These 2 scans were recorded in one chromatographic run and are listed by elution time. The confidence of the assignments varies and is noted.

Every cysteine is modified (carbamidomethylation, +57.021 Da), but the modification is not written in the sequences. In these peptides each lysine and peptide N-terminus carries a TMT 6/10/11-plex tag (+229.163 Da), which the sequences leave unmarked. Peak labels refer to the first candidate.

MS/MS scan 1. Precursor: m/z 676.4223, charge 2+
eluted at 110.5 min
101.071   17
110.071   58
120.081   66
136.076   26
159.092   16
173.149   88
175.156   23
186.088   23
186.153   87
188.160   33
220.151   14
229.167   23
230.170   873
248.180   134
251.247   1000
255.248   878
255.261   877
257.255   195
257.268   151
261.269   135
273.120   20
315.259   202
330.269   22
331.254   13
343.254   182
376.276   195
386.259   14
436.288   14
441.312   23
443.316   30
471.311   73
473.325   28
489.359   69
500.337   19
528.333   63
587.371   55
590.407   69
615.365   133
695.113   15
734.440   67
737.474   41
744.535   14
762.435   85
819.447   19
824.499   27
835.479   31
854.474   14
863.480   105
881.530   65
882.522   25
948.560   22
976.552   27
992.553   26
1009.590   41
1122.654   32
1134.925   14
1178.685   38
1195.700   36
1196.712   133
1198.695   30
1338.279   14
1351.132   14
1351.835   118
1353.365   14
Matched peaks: 376.276 is y1 +K, 489.359 is y2 +I, 1009.590 is y6, 343.254 is b1 +I, 587.371 is b3 +FP, 734.440 is b4 +F, 863.480 is b5 +E, 976.552 is b6 +I, 992.553 is y6-NH3, 315.259 is a1, 1351.835 is parent, 120.081 is F immonium, 230.170 is cleaved tag
Suggested sequence: IFPFEIK
Confidence: 0.65

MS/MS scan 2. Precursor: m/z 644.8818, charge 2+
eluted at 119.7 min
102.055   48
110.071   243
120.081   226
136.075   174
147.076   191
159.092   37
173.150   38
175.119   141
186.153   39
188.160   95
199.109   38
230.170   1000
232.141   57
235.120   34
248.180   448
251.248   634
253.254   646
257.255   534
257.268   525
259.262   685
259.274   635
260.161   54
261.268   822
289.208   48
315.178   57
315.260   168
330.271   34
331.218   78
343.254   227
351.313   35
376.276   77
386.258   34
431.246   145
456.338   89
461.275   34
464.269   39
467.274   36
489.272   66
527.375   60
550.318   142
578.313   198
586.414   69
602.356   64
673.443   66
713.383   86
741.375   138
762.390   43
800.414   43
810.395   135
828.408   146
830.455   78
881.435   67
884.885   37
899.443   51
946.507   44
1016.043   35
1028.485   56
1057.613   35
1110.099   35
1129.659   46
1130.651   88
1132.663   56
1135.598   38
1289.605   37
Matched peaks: nothing assigned
Suggested sequence: unknown

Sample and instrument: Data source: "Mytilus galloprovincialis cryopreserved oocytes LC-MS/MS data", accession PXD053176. Species: Mytilus galloprovincialis. Recorded for this sample: material: oocytes; multiplexed conditions: seawater control, DMSO 1.5 M, ethylene glycol 1.5 M, each cryoprotectant with flash freezing or monitored slow freezing; fraction: 8. Digest: trypsin. Instrument: LTQ Orbitrap Elite.